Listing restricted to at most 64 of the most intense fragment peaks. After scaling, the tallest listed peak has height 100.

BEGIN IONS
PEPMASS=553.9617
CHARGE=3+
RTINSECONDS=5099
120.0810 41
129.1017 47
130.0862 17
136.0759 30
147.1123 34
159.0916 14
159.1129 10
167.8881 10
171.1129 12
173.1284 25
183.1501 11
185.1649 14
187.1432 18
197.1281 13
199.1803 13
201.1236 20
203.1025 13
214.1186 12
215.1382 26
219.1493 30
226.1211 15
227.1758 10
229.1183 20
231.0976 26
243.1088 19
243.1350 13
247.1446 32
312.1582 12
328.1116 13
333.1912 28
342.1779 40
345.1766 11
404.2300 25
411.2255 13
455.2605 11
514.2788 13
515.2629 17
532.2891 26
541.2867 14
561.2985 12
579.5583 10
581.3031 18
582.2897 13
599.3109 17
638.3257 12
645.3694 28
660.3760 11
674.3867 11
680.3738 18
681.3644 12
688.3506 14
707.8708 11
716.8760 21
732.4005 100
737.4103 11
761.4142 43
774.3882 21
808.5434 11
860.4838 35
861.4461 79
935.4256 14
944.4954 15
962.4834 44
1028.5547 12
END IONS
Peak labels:
ion	m/z
y(1) +K	147.1123
y(2) +W	333.1912
y(3) +A	404.2300
y(4) +Q	532.2891
y(5) +I	645.3694
y(6) +S	732.4005
y(7) +E	861.4461
y(8) +T	962.4834
b(2) +VN	214.1186
b(3) +Q	342.1779
b(4) +I	455.2605
b(6) +GS	599.3109
y(1)-H2O	129.1017
y(1)-NH3	130.0862
y(4)-H2O	514.2788
y(4)-NH3	515.2629
y(8)-H2O	944.4954
b(6)-H2O	581.3031
b(6)-NH3	582.2897
b(7)-H2O	680.3738
b(7)-NH3	681.3644
int(IG)	171.1129
int(VT-CO)	173.1284
int(VT)	201.1236
int(TE-CO)	203.1025
int(TE)	231.0976
int(NQ)	243.1088
int(GSVT)	345.1766
W immonium	159.0916
Candidate peptides:
#1 VNQIGSVTESIQAWK (high, 99%)
Mods: none | Molecular formula: C73H118N20O24 | Monoisotopic mass: 1658.8628 Da | Precursor mass error: +0.3 ppm

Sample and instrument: Proteins were digested with trypsin. Measured on Q Exactive HF (HCD).